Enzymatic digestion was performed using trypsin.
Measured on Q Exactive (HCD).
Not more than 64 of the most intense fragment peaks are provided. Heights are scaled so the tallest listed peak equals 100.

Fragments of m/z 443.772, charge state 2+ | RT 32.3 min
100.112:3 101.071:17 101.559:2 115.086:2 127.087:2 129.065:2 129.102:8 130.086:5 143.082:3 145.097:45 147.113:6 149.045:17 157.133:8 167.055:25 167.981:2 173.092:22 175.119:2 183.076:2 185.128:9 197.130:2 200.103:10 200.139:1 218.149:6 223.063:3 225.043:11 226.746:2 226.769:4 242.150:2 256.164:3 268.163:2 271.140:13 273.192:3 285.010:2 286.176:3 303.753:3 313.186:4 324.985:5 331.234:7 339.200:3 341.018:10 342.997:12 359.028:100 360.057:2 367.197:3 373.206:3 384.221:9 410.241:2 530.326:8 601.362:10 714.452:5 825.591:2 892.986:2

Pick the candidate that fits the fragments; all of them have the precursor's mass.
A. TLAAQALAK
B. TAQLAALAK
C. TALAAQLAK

Candidate C, TALAAQLAK.

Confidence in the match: 99%
Annotation:
145.097 a2
173.092 b2
101.071 Q immonium
271.140 AAQ internal
601.362 y6
384.221 LAAQ internal
530.326 y5
129.102 y1-H2O
331.234 y3
218.149 y2
147.113 y1
714.452 y7
130.086 y1-NH3
313.186 AQL internal
256.164 ALA internal
339.200 b4-H2O
286.176 b3
410.241 b5-H2O
268.163 b3-H2O
200.139 y2-H2O